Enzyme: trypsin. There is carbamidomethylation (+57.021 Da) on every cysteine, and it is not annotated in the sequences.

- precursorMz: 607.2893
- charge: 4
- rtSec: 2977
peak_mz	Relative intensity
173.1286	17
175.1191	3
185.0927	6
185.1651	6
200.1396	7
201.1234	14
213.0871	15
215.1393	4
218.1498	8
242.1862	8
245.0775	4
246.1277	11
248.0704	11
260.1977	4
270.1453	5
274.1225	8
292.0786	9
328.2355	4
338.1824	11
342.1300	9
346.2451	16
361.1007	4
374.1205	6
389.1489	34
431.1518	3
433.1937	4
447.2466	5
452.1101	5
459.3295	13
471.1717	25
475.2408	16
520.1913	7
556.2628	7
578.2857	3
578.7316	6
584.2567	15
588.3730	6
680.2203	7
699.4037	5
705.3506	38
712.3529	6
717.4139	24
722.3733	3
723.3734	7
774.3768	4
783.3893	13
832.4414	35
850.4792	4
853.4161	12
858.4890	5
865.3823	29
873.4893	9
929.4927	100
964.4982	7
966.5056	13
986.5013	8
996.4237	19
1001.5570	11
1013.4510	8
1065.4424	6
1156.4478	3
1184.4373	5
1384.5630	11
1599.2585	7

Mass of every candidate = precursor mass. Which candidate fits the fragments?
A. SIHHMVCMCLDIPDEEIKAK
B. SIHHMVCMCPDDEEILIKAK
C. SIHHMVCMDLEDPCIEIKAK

A, sequence SIHHMVCMCLDIPDEEIKAK. b and y ions that find a matching peak: 17 for A, 12 for B and 11 for C.

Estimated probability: 99%
Ion assignments:
a(2)	173.1286
internal-PD-CO	185.0927
y(2)-H2O	200.1396
b(2)	201.1234
internal-PD	213.0871
y(2)	218.1498
internal-IK	242.1862
internal-DE	245.0775
internal-CL-CO	246.1277
internal-CL	274.1225
internal-CM	292.0786
y(3)-H2O	328.2355
b(3)	338.1824
internal-PDE	342.1300
y(3)	346.2451
internal-DEE	374.1205
internal-CLD	389.1489
b(7)++	433.1937
a(4)	447.2466
internal-CMC	452.1101
y(4)	459.3295
internal-PDEE	471.1717
b(4)	475.2408
internal-MCLD	520.1913
b(9)++	578.7316
internal-PDEEI	584.2567
y(5)	588.3730
y(6)-H2O	699.4037
b(6)	705.3506
internal-PDEEIK	712.3529
y(6)	717.4139
y(7)	832.4414
b(7)	865.3823
y(8)	929.4927
b(8)	996.4237
b(9)	1156.4478
b(11)	1384.5630